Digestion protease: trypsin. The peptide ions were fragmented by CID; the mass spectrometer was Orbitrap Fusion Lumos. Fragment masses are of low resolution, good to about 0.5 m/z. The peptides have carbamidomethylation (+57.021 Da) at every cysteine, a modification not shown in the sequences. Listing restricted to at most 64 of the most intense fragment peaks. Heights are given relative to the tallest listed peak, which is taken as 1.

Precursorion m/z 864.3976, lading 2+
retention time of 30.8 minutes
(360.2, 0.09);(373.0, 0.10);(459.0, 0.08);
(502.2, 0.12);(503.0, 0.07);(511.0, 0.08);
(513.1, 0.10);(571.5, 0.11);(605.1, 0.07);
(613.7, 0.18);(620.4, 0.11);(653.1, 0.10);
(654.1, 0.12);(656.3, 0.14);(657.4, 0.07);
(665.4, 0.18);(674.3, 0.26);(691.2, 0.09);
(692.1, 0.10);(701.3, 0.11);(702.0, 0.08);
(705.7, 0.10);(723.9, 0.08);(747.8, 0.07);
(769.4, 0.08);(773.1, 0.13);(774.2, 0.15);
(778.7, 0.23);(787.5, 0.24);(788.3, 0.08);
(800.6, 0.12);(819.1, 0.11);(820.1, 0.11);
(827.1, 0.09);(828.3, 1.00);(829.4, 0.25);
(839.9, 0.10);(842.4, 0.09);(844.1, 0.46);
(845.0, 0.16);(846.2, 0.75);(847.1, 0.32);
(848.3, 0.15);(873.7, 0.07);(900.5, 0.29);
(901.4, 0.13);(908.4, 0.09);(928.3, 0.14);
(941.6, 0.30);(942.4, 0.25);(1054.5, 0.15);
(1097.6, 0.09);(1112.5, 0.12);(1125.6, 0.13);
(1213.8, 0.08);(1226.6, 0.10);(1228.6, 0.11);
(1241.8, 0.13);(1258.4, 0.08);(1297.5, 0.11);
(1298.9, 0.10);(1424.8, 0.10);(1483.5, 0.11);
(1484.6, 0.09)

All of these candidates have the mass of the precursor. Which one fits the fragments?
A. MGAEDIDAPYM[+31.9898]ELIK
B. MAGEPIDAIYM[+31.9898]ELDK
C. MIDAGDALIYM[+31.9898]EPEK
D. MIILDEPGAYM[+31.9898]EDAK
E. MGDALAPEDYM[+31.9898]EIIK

Choice C, MIDAGDALIYM[+31.9898]EPEK. The matched b and y ions number 6 for A, 0 for B, 15 for C, 4 for D and 9 for E.

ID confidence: high
Annotation:
| m/z | ion |
|---|---|
| 360.2 | b3 |
| 373.0 | y3 |
| 502.2 | y4 |
| 656.3 | b7-H2O |
| 657.4 | b7-H2O M+1 |
| 665.4 | y5 |
| 674.3 | b7 |
| 769.4 | b8-H2O |
| 787.5 | b8 |
| 788.3 | b8 M+1 |
| 828.3 | y6 |
| 829.4 | y6 M+1 |
| 900.5 | b9 |
| 901.4 | b9 M+1 |
| 941.6 | y7 |
| 1054.5 | y8 |
| 1125.6 | y9 |
| 1226.6 | b11 |
| 1297.5 | y11 |
| 1483.5 | y13 |
| 1484.6 | y13 M+1 |